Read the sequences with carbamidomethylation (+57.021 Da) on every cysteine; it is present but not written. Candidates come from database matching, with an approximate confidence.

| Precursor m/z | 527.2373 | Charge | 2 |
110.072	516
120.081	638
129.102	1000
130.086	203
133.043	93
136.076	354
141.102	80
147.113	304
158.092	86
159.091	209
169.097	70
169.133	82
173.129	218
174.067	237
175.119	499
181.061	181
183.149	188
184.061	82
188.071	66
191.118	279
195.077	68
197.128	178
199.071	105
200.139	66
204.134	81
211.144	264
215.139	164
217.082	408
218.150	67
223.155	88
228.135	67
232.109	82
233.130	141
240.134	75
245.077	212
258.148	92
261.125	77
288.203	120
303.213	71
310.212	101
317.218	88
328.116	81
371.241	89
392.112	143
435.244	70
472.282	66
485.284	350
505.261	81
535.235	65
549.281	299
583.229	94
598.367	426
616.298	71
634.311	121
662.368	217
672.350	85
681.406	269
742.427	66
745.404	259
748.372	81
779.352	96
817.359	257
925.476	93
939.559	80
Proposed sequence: DEM(+15.99)LNM(+15.99)IR (almost certain)
Explained intensity: 28% | Backbone bonds with an ion: 5 of 7 | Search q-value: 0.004 | Order not fixed by the main ion series: D1-E2, N5-M6
Labelled peaks: 175.119 -> y1, 288.203 -> y2, 549.281 -> y4, 662.368 -> y5, 245.077 -> b2, 392.112 -> b3, 158.092 -> y1-NH3, 371.241 -> y3-CH4SO, 485.284 -> y4-CH4SO, 598.367 -> y5-CH4SO, 745.404 -> y6-CH4SO, 328.116 -> b3-CH4SO, 217.082 -> a2

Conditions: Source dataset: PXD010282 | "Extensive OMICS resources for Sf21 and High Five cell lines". The study covers Spodoptera frugiperda and Trichoplusia ni. The sample: strain: Sf21; material: cells; extract: tryptic peptides, high pH reversed-phase prefractionated; method: MaxQuant Andromeda peak list, HCD FTMS. Protein cleavage by trypsin. Peaks come from MaxQuant's processed lists, in which most multiply charged fragments are given as 1+.